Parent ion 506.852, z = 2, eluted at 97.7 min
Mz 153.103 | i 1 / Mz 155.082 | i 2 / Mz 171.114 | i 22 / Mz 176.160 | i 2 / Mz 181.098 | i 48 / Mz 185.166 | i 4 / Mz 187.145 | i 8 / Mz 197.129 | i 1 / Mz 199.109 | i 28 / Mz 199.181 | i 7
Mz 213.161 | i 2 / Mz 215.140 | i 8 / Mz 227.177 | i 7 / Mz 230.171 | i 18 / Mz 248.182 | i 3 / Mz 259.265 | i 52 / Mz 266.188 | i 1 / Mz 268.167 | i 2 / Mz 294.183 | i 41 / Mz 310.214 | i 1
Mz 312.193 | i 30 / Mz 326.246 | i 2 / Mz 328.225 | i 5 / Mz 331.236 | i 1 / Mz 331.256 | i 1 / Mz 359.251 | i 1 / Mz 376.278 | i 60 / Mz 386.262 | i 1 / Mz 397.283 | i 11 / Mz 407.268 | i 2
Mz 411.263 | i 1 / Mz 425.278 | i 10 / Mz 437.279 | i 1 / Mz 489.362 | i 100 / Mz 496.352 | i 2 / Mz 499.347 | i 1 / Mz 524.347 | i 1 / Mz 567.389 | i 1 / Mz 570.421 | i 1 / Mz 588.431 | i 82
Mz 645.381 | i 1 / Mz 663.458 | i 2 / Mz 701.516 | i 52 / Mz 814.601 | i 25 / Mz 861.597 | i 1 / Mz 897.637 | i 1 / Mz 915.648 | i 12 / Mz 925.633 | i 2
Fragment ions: 376.278 y1 +K[TMT6plex]; 489.362 y2 +L; 701.516 y4 +VL; 312.193 b3 +[Acetyl]-VVA; 411.263 b4 +V; 524.347 b5 +L; 359.251 y1-NH3; 294.183 b3-H2O; 213.161 a2; 496.352 a5; 171.114 int. VA; 199.181 int. LL-CO; 227.177 int. LL; 326.246 int. VLL; 397.283 int. AVLL; 230.171 whole tag
Candidates, best first: {"[Acetyl]-VVAVLLK[TMT6plex]": 0.40, "[Acetyl]-VVVALLK[TMT6plex]": 0.35, "something else": 0.25}
Measured neutral mass: 1011.689 Da

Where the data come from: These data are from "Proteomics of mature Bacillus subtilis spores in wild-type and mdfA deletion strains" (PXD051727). The sample originates from Bacillus subtilis PY79. Recorded for this sample: strain: PY79; material: mature spores; extract: high pH reversed-phase peptide fraction; fraction: 8. The digest was prepared with trypsin. These spectra were measured on Orbitrap Fusion.